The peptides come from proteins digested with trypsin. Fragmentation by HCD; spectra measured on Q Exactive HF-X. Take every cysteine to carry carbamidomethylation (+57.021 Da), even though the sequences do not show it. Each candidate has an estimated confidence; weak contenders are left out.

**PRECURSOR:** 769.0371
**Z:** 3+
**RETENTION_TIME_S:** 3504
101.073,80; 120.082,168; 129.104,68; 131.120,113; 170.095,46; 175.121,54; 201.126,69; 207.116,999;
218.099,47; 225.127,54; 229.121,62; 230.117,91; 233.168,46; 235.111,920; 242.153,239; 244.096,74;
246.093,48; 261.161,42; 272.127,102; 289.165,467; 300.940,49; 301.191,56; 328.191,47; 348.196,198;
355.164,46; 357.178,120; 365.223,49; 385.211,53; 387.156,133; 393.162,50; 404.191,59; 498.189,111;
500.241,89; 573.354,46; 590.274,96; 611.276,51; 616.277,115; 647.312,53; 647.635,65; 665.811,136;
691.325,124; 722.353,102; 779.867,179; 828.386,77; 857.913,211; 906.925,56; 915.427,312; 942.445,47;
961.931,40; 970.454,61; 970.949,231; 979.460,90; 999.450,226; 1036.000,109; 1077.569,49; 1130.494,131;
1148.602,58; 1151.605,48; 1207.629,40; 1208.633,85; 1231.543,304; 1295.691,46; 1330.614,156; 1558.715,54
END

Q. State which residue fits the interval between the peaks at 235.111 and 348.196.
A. Delta = 113.085; match: leucine or isoleucine (L/I) (residue mass 113.084).

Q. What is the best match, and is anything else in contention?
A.
  SFLQDGVDIVTMGNHTWDNR, 99%

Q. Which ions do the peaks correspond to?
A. 207.12 a2; 235.11 b2; 289.17 y2; 915.43 y16++; 1231.54 y10; 242.15 internal LQ; 970.95 y17-NH3++; 999.45 y8; 857.91 y15++; 348.20 b3; 779.87 y13++; 120.08 Imm-F; 1330.61 y11; 665.81 y11++; 387.16 internal DGVD; 1130.49 y9; 691.33 y5; 357.18 internal LQD; 616.28 y10++; 1036.00 y18++; 722.35 y12++; 272.13 internal DGV; 590.27 y4; 979.46 y17++; 101.07 Imm-Q; 828.39 y6; 244.10 internal QD; 201.13 internal VT; 229.12 internal DI; 970.45 y17-H2O++; 404.19 y3; 175.12 y1; 1558.72 y13; 385.21 internal GVDI; 942.45 b17-H2O++; 328.19 internal VDI; 233.17 internal FL-CO; 261.16 internal FL

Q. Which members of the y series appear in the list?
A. y1, y2, y3, y4, y5, y6, y8, y9, y10, y11, y12, y13, y15, y16, y17 and y18.

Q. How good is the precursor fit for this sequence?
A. Since the calculated m/z is 769.0271, the error works out to +13.1 ppm.